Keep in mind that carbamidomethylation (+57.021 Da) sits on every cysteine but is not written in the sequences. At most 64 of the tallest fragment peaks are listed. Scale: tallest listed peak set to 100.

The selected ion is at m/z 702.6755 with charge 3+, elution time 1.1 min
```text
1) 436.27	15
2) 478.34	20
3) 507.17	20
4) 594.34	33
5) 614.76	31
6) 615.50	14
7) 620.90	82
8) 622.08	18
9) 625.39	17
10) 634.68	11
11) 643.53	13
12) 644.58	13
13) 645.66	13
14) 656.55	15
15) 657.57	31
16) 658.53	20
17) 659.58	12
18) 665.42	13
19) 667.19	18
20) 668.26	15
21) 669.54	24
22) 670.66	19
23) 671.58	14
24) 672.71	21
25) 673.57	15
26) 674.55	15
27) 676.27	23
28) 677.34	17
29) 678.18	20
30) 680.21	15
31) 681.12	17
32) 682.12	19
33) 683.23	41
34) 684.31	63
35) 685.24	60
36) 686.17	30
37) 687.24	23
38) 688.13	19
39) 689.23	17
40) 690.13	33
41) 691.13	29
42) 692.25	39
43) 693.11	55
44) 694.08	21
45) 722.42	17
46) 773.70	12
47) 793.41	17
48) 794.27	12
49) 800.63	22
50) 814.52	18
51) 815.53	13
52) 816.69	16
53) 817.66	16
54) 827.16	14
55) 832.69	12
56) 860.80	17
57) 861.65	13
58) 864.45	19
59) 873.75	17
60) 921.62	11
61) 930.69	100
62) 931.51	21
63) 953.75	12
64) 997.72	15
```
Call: FVPLSALEGDNVAAQSANM[Oxidation]R
Probability: 0.99
Molecular formula: C89H144N26O31S; Calculated monoisotopic mass: 2105.0212 Da; Backbone bonds with an ion: 9 of 19; Neutral mass: 2105.005 Da; Stretches of unproven order: F1-V2, P3-L7, G9-V12, N18-R20
Peak annotations: [(436.27, "y3"), (507.17, "y4"), (594.34, "y5"), (625.39, "y12++"), (657.57, "b13++"), (690.13, "y13++"), (693.11, "b14++"), (722.42, "y6"), (793.41, "y7"), (800.63, "b16++"), (864.45, "y8"), (930.69, "y18++")]

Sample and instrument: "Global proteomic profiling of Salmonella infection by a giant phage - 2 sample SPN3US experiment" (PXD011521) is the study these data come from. Cleavage enzyme: trypsin. Data were collected on LTQ Orbitrap Velos. Expect fragment mass errors of up to 0.5 m/z.